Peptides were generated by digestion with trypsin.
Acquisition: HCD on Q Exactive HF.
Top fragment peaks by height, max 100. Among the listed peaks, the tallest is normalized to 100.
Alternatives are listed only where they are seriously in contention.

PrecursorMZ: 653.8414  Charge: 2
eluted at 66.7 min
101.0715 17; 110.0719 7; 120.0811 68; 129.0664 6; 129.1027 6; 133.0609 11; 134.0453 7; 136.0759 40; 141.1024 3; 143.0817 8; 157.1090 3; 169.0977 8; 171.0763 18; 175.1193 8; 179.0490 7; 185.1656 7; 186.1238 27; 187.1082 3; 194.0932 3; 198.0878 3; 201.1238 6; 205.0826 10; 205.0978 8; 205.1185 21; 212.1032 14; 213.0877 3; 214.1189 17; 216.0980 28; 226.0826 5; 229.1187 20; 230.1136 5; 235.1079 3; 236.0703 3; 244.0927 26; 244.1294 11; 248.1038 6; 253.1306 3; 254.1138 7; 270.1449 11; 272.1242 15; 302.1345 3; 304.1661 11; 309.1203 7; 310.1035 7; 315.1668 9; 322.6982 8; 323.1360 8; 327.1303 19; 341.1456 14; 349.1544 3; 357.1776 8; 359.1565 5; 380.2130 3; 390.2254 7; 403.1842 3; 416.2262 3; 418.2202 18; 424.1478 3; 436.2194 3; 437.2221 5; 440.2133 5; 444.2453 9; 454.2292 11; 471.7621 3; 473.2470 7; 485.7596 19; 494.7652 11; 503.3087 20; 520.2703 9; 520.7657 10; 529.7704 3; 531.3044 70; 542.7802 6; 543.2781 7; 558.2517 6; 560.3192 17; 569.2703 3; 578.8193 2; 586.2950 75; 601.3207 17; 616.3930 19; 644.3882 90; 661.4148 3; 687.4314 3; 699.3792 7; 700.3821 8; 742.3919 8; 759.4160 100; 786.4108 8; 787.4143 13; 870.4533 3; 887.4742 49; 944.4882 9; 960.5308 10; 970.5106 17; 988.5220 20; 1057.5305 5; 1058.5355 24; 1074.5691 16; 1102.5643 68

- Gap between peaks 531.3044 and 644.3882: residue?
  Measured gap 113.0838 versus residue mass 113.0841: a match to leucine or isoleucine (L/I).

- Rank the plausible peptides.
  RNFILDQTNVS
Confidence: 0.99

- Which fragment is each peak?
  101.07: Imm-Q
120.08: Imm-F
186.12: NV-CO internal
187.11: y2-H2O
198.09: TN-H2O internal
201.12: LD-CO internal
205.12: y2
212.10: QT-H2O internal
214.12: NV internal
216.10: TN internal
229.12: LD internal
230.11: QT internal
244.09: DQ internal
302.13: y3-NH3
315.17: TNV internal
322.70: b5++
357.18: LDQ internal
380.21: b6++
390.23: a3
403.18: y4-NH3
418.22: b3
444.25: b7++
485.76: b8-H2O++
494.77: b8++
503.31: a4
531.30: b4
542.78: b9-H2O++
543.28: b9-NH3++
601.32: b10++
616.39: a5
644.39: b5
742.39: b6-NH3
759.42: b6
870.45: b7-NH3
887.47: b7
960.53: a8
970.51: b8-H2O
988.52: b8
1074.57: a9
1102.56: b9

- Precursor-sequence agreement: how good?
  The m/z calculates to 653.8411, so the error is +0.4 ppm.